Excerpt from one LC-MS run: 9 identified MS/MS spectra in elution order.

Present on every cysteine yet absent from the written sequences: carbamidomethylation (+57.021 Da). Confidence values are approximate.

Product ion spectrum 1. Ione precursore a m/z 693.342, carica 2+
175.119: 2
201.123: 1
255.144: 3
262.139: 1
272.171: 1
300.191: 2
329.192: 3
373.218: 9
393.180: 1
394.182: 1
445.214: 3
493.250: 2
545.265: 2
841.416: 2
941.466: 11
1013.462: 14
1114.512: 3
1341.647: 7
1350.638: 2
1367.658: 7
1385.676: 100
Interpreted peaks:
175.119 → y1
272.171 → y2
373.218 → y3
545.265 → y5
941.466 → y9
445.214 → b5
841.416 → b9
1013.462 → b11
1114.512 → b12
255.144 → y2-NH3
1385.676 → p
Proposed sequence: GSGSRPGIEGDTPR
Estimated probability: 0.90
Could also be: none
Modified residues: none | Molecular formula: C55H92N20O22

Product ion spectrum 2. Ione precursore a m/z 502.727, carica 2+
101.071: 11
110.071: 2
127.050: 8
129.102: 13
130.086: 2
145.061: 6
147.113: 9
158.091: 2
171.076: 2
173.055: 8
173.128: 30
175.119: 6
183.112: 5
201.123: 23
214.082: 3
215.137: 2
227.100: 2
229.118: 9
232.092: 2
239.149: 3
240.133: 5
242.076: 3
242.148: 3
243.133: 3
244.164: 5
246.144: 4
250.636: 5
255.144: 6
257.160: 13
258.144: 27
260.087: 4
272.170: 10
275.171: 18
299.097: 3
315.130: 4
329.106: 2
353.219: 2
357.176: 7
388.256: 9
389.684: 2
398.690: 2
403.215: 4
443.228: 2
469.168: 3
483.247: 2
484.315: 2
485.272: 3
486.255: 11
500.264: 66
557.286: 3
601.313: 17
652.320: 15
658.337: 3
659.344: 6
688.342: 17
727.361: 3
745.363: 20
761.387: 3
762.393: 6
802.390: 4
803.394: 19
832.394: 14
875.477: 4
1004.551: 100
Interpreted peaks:
175.119 → y1
272.170 → y2
403.215 → y3
500.264 → y4
601.313 → y5
688.342 → y6
745.363 → y7
832.394 → y8
173.055 → b2
260.087 → b3
158.091 → y1-NH3
255.144 → y2-NH3
727.361 → y7-H2O
242.076 → b3-H2O
299.097 → b4-H2O
145.061 → a2
232.092 → a3
Proposed sequence: GDSGSTPMPR
Estimated probability: 0.99
Could also be: none
Modified residues: none | Molecular formula: C39H65N13O16S

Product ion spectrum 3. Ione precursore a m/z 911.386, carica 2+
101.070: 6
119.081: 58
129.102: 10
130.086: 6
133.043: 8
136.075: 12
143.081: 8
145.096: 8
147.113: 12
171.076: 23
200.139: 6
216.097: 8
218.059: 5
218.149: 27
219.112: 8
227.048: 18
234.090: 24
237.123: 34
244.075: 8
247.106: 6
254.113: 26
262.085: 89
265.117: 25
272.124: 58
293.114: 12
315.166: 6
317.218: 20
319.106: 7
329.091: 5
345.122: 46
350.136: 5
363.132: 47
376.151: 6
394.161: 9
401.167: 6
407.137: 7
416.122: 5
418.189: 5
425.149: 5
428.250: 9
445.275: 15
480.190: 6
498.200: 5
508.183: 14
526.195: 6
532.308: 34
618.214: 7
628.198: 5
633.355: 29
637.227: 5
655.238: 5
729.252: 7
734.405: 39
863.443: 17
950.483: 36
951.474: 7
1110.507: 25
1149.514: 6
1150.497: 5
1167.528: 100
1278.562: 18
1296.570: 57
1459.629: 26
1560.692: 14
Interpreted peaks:
147.113 → y1
218.149 → y2
317.218 → y3
445.275 → y4
532.308 → y5
633.355 → y6
734.405 → y7
863.443 → y8
950.483 → y9
1110.507 → y10
1167.528 → y11
1296.570 → y12
1459.629 → y13
1560.692 → y14
262.085 → b2
363.132 → b3
526.195 → b4
655.238 → b5
129.102 → y1-H2O
130.086 → y1-NH3
200.139 → y2-H2O
428.250 → y4-NH3
1149.514 → y11-H2O
1150.497 → y11-NH3
1278.562 → y12-H2O
244.075 → b2-H2O
345.122 → b3-H2O
508.183 → b4-H2O
637.227 → b5-H2O
234.090 → a2
498.200 → a4
216.097 → int SQ
218.059 → int GC
237.123 → int TY-CO
247.106 → int TY-H2O
265.117 → int TY
293.114 → int YE
315.166 → int SQV
350.136 → int YEG
376.151 → int TYE-H2O
394.161 → int TYE
407.137 → int CTY-H2O
418.189 → int TTSQ
425.149 → int CTY
101.070 → Q immonium
133.043 → C(cam) immonium
136.075 → Y immonium
Proposed sequence: TCTYEGCSETTSQVAK
Estimated probability: 0.99
Could also be: none
Modified residues: only the fixed ones | Molecular formula: C72H116N20O31S2

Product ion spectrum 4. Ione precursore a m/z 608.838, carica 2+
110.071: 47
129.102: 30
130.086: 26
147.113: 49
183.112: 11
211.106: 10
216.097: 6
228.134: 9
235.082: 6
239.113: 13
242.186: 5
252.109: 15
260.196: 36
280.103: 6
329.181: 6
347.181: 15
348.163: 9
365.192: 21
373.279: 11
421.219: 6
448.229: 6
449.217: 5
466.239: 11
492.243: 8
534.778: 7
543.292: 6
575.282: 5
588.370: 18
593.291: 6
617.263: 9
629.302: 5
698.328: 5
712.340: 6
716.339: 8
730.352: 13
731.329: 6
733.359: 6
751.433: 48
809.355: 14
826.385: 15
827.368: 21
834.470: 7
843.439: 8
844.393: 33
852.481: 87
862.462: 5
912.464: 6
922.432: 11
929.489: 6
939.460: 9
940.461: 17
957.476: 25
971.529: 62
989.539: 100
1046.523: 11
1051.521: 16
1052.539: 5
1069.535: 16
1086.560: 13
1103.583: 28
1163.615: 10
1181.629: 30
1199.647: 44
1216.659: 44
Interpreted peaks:
147.113 → y1
260.196 → y2
373.279 → y3
588.370 → y5
751.433 → y6
852.481 → y7
989.539 → y8
1103.583 → y9
228.134 → b2
365.192 → b3
466.239 → b4
629.302 → b5
716.339 → b6
844.393 → b7
957.476 → b8
129.102 → y1-H2O
130.086 → y1-NH3
242.186 → y2-H2O
834.470 → y7-H2O
971.529 → y8-H2O
1086.560 → y9-NH3
543.292 → y9-H2O²⁺
211.106 → b2-NH3
347.181 → b3-H2O
348.163 → b3-NH3
448.229 → b4-H2O
449.217 → b4-NH3
698.328 → b6-H2O
826.385 → b7-H2O
827.368 → b7-NH3
939.460 → b8-H2O
1216.659 → p
216.097 → int SQ
239.113 → int HT
252.109 → int NH
329.181 → int SQL
492.243 → int YSQL
110.071 → H immonium
Proposed sequence: LNHTYSQLLK
Estimated probability: 0.99
Could also be: none
Modified residues: none | Molecular formula: C55H89N15O16

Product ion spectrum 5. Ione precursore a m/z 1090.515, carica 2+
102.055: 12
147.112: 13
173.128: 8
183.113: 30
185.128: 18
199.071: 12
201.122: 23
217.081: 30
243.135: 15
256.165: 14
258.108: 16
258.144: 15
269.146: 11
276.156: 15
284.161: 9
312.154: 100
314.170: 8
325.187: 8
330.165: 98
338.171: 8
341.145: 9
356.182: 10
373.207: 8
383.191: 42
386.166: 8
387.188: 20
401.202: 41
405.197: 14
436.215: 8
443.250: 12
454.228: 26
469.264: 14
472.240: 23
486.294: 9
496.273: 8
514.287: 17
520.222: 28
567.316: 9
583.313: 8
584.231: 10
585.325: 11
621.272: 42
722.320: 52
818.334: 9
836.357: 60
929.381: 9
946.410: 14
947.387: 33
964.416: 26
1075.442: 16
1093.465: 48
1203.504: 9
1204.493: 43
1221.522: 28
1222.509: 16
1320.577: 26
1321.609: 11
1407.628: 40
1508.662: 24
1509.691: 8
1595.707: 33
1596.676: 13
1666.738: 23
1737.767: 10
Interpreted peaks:
147.112 → y1
276.156 → y2
405.197 → y3
520.222 → y4
621.272 → y5
722.320 → y6
836.357 → y7
964.416 → y8
1093.465 → y9
1221.522 → y10
1320.577 → y11
1407.628 → y12
1508.662 → y13
1595.707 → y14
1666.738 → y15
1737.767 → y16
201.122 → b2
330.165 → b3
443.250 → b4
514.287 → b5
585.325 → b6
258.144 → y2-H2O
387.188 → y3-H2O
946.410 → y8-H2O
947.387 → y8-NH3
1075.442 → y9-H2O
1203.504 → y10-H2O
1204.493 → y10-NH3
183.113 → b2-H2O
312.154 → b3-H2O
496.273 → b5-H2O
567.316 → b6-H2O
173.128 → a2
486.294 → a5
185.128 → int LA
199.071 → int SE-H2O
217.081 → int SE
243.135 → int EL
256.165 → int LAA
258.108 → int QE
314.170 → int ELA
386.166 → int QEQ
401.202 → int SELA
102.055 → E immonium
Proposed sequence: LSELAASTSVQEQNTTDEEK
Estimated probability: 0.99
Could also be: none
Modified residues: none | Molecular formula: C88H146N24O40

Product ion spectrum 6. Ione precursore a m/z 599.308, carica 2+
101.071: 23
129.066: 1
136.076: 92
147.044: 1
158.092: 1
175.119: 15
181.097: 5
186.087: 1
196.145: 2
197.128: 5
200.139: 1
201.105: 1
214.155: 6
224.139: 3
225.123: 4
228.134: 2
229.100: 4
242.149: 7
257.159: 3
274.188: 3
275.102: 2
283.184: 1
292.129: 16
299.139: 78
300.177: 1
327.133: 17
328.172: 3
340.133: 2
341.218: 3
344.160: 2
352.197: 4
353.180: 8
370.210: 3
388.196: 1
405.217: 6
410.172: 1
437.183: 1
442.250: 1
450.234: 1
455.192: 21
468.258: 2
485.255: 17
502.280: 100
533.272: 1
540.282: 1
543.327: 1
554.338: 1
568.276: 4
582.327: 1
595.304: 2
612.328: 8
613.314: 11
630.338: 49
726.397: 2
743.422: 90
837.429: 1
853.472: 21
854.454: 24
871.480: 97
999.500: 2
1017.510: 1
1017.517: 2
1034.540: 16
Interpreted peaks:
175.119 → y1
274.188 → y2
502.280 → y4
630.338 → y5
743.422 → y6
871.480 → y7
1034.540 → y8
327.133 → b2
455.192 → b3
568.276 → b4
158.092 → y1-NH3
257.159 → y2-NH3
388.196 → y3-NH3
485.255 → y4-NH3
613.314 → y5-NH3
726.397 → y6-NH3
854.454 → y7-NH3
1017.517 → y8-NH3
437.183 → b3-H2O
299.139 → a2
540.282 → a4
201.105 → int PM-CO
214.155 → int QL-CO
229.100 → int PM
242.149 → int QL
292.129 → int YQ
370.210 → int QLQ
533.272 → int YQLQ
101.071 → Q immonium
136.076 → Y immonium
Proposed sequence: YYQLQPMVR
Estimated probability: 0.99
Could also be: none
Modified residues: none | Molecular formula: C55H84N14O14S

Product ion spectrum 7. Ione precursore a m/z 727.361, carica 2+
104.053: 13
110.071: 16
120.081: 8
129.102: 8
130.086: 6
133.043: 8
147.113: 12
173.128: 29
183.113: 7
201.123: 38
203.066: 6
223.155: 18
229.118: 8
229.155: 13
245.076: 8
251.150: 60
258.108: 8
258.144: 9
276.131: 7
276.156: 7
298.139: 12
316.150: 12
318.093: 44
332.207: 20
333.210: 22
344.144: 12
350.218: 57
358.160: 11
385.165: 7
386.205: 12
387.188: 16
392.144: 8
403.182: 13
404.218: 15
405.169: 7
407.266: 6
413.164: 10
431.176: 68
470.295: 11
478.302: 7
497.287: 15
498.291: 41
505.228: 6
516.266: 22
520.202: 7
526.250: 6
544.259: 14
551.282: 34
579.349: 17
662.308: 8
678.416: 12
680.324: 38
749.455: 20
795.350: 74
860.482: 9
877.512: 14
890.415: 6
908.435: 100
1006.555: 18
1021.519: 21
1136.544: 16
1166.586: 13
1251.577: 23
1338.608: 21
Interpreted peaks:
147.113 → y1
407.266 → y3
478.302 → y4
579.349 → y5
678.416 → y6
749.455 → y7
877.512 → y8
1006.555 → y9
1166.586 → y10
130.086 → y1-NH3
860.482 → y8-NH3
129.102 → a2
104.053 → M immonium
120.081 → F immonium
133.043 → C(cam) immonium
Proposed sequence: VGMCEQAVTAFLK
Estimated probability: 0.90
Could also be: none
Modified residues: only the fixed ones | Molecular formula: C63H104N16O19S2

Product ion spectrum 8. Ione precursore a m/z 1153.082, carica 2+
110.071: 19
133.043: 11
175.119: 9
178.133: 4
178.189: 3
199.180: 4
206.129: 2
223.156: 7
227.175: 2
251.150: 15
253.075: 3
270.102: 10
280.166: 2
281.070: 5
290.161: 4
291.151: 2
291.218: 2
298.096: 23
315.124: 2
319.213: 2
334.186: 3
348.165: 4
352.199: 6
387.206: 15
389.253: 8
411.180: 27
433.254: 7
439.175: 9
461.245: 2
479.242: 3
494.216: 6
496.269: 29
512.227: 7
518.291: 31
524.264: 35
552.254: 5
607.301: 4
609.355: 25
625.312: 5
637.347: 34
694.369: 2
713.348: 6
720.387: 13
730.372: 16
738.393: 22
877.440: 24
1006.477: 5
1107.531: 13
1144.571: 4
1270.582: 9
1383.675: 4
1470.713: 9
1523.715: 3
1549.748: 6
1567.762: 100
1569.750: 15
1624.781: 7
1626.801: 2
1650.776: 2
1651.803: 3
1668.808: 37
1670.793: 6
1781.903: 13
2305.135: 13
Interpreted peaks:
175.119 → y1
389.253 → y3
518.291 → y4
730.372 → y6
877.440 → y7
1006.477 → y8
1107.531 → y9
1270.582 → y10
1383.675 → y11
1470.713 → y12
1567.762 → y13
1668.808 → y14
1781.903 → y15
227.175 → b2
387.206 → b3
524.264 → b4
637.347 → b5
738.393 → b6
713.348 → y6-NH3
1549.748 → y13-H2O
720.387 → b6-H2O
199.180 → a2
496.269 → a4
609.355 → a5
1144.571 → p-NH3²⁺
223.156 → int HL-CO
251.150 → int HL
270.102 → int CH-CO
298.096 → int CH
334.186 → int HLT-H2O
352.199 → int HLT
411.180 → int LCH
512.227 → int CHLT
110.071 → H immonium
133.043 → C(cam) immonium
Proposed sequence: LLCHLTPSIYTEFPDETLR
Estimated probability: 0.99
Could also be: none
Modified residues: only the fixed ones | Molecular formula: C104H161N25O32S

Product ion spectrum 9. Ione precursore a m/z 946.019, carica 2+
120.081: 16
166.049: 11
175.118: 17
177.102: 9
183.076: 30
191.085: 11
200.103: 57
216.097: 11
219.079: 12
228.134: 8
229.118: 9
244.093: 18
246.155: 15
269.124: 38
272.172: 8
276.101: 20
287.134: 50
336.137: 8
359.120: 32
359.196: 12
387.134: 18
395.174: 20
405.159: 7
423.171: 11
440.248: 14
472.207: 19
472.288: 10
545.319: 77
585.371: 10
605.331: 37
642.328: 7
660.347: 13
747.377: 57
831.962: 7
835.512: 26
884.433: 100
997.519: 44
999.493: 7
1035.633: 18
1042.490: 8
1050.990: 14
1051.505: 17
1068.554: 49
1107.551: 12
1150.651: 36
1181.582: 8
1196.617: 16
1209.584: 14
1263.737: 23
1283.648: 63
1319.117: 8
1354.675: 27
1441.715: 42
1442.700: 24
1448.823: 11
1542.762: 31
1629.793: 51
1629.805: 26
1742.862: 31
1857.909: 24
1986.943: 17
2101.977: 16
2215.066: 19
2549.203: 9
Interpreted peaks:
175.118 → y1
272.172 → y2
472.288 → y4
585.371 → y5
835.512 → y7
1035.633 → y9
1150.651 → y10
1263.737 → y11
1448.823 → y13
831.962 → y15²⁺
229.118 → b2
Proposed sequence: LDVDGQIDSIHLLLSPR
Estimated probability: 0.90
Could also be: none
Modified residues: none | Molecular formula: C83H139N23O27

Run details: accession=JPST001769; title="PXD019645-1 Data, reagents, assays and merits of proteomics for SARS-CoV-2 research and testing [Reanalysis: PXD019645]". Protein cleavage by trypsin. Acquisition instrument: Orbitrap Fusion Lumos.